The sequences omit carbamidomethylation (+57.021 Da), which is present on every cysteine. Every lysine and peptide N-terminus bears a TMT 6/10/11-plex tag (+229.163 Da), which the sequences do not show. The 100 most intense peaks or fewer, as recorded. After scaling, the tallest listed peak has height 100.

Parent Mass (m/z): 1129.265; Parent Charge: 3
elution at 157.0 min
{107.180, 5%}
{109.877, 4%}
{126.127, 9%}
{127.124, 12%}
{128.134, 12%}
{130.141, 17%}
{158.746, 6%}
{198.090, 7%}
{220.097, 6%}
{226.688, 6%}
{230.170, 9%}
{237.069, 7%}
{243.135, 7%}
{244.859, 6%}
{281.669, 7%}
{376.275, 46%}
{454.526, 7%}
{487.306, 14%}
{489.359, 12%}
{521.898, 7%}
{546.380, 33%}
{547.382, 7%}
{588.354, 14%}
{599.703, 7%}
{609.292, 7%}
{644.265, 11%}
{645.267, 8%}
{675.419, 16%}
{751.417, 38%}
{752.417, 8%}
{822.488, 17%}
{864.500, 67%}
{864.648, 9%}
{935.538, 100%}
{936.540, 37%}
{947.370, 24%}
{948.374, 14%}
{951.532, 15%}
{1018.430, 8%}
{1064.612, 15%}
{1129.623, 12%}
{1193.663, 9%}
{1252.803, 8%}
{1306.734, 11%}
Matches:
- GTVTYIAPPGNYDTSDVVLELEFEGIK [99%]
Modifications: only the fixed ones
Molecular formula: C149[13C]8H243N31[15N]2O49
Intensity explained: 77%
Bonds covered: 14 of 26
Taxon: Felis catus
Fragment matches: b(7) (935.538), b(6) (864.500), y(1) (376.275), b(5) (751.417), b(7) isotope (936.540), y(3) (546.380), tag reporter (130.141), y(5) (822.488), y(4) (675.419), y(7) (1064.612), y(6) (951.532), b(3) (487.306), b(4) (588.354), tag reporter (128.134), tag reporter (127.124), y(2) (489.359), internal PPGNYD (644.265), y(9) (1306.734), tag reporter (126.127), tag ion (230.170), y(8) (1193.663), b(5) isotope (752.417), internal PPGNYD isotope (645.267), internal LE (243.135), y(3) isotope (547.382)

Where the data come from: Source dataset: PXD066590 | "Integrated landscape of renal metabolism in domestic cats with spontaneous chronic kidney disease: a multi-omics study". Species sampled: Felis catus. The sample: material: kidney cortex. Enzyme: trypsin. Source instrument: Orbitrap Fusion Lumos.